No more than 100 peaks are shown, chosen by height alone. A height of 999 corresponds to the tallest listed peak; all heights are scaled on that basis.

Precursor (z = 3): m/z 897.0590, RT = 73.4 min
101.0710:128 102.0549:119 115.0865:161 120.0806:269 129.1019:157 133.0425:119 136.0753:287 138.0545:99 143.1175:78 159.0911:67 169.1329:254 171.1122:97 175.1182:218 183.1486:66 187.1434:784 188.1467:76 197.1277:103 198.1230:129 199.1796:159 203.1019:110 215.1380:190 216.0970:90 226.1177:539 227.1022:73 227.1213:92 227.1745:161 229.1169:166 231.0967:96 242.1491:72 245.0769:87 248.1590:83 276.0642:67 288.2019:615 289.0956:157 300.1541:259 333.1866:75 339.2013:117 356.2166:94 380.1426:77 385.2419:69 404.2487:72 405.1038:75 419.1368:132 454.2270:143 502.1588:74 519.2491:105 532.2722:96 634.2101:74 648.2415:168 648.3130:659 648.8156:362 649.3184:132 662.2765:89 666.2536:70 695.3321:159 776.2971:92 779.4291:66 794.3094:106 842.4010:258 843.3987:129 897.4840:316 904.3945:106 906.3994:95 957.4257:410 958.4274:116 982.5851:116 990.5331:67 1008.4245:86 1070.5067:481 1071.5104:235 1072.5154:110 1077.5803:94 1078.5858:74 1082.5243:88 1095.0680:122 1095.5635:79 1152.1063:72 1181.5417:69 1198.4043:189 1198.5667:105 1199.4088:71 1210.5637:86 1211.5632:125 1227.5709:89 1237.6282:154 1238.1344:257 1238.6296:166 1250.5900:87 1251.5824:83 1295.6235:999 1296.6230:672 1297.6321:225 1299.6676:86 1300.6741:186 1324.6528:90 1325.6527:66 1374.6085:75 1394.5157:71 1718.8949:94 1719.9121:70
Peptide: EFC(cam)QTQC(cam)DEPVPQLDFYEDIR 99%
PTMs: carbamidomethylation on C3 and carbamidomethylation on C7
Elemental formula: C116H169N29O41S2
Monoisotopic mass: 2688.1472 Da
Precursor error: +3.0 ppm
Matched intensity: 50%
Backbone bonds with an ion: 12 of 20
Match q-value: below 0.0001
Protein match: G protein-coupled receptor kinase (LOC116303328, A0A6P8IP99)
Order not shown by the fragments: E1-T5, C7-E9, P10-V11, E18-D19
Marked peaks:
- 101.07: immonium Q
- 102.05: a1
- 120.08: immonium F
- 133.04: immonium C(cam)
- 136.08: immonium Y
- 175.12: y1
- 288.20: y2
- 339.20: internal PQL
- 405.10: internal C(cam)DE
- 419.14: b3-H2O
- 454.23: internal PQLD
- 502.16: internal C(cam)DEP
- 532.27: y4
- 648.24: b5-H2O
- 648.31: y10++
- 648.82: y10++ isotope
- 649.32: y10++ 2nd isotope
- 666.25: b5
- 695.33: y5
- 776.30: b6-H2O
- 794.31: b6
- 842.40: y6
- 843.40: y6 isotope
- 957.43: y7
- 958.43: y7 isotope
- 1070.51: y8
- 1071.51: y8 isotope
- 1072.52: y8 2nd isotope
- 1181.54: y9-NH3
- 1198.40: b9
- 1198.57: y9
- 1199.41: b9 isotope
- 1295.62: y10
- 1296.62: y10 isotope
- 1297.63: y10 2nd isotope
- 1394.52: b11

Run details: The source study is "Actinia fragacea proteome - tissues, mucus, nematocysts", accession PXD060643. Sample source (organism): Actinia fragacea. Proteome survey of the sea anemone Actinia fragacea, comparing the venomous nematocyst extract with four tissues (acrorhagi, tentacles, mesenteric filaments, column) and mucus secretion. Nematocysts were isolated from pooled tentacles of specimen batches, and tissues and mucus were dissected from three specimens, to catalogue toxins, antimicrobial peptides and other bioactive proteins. Conditions of this sample: material: nematocysts; extract: SDT buffer protein extract, trypsin digest. The proteins underwent trypsin digestion. MS used: Q Exactive HF.